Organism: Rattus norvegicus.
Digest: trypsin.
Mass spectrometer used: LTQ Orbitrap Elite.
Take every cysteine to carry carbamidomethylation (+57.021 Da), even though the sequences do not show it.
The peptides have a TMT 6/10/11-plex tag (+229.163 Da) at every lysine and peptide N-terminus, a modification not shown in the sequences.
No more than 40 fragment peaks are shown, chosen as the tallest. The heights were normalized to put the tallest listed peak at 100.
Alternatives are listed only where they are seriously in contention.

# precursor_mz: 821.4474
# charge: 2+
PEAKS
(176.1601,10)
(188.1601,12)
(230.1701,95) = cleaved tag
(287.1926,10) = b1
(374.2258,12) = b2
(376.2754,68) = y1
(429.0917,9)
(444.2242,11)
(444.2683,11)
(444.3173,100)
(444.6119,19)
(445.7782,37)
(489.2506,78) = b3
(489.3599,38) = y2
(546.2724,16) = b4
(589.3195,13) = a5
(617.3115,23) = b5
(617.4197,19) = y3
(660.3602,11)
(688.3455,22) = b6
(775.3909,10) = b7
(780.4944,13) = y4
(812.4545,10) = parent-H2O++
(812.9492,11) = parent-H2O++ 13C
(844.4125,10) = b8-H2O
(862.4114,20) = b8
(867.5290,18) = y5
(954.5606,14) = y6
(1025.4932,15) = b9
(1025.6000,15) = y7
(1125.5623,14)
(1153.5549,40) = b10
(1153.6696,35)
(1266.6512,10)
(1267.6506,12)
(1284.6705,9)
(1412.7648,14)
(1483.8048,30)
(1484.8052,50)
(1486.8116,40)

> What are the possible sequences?
#1 GSDGAASSYQLK	0.99

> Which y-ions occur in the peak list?
y1, y2, y3, y4, y5, y6 and y7.

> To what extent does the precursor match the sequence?
Error in ppm: +1.6 (calculated m/z 821.4460).

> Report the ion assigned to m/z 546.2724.
The ion b4 gives the peak at m/z 546.2724; it corresponds to the first 4 residues (GSDG), charge 1+.